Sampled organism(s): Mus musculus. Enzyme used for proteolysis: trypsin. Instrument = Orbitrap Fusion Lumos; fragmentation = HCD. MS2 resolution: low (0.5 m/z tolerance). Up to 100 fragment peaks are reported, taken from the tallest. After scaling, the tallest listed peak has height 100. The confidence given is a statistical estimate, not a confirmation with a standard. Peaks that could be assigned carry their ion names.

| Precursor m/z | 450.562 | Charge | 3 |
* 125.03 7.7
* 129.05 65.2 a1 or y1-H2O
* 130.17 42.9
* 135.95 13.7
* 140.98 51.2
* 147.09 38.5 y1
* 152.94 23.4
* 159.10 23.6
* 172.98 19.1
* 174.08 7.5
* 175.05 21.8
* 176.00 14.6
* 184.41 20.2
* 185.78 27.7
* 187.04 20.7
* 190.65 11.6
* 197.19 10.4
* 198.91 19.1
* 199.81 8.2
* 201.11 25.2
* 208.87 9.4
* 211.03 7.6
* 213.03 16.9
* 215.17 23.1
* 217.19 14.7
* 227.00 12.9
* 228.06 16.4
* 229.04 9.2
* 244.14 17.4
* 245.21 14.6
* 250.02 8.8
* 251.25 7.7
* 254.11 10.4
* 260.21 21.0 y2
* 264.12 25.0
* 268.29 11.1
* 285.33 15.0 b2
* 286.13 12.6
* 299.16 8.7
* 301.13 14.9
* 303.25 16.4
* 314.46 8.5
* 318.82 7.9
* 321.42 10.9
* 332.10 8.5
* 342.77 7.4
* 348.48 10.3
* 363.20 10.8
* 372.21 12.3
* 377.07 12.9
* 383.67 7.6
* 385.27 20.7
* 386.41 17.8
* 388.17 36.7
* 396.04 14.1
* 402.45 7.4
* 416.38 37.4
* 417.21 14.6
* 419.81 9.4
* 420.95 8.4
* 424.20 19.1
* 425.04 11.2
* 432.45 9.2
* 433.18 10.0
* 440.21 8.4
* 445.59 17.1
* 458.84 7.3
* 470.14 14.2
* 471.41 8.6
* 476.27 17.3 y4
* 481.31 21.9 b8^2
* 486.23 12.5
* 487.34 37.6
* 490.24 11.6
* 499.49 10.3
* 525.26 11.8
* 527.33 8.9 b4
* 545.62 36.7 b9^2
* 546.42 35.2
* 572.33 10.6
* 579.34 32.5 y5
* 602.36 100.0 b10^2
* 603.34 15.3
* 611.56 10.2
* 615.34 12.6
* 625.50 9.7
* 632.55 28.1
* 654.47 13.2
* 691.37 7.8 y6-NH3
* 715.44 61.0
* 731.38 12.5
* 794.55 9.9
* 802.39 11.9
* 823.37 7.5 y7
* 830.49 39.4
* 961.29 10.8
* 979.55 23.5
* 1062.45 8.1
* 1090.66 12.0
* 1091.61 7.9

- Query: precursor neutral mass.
  1348.664 Da = 3 × (m/z − 1.00728).

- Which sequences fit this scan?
  RKLEDECSELK
ID confidence: very strong
Alternative assignments: none found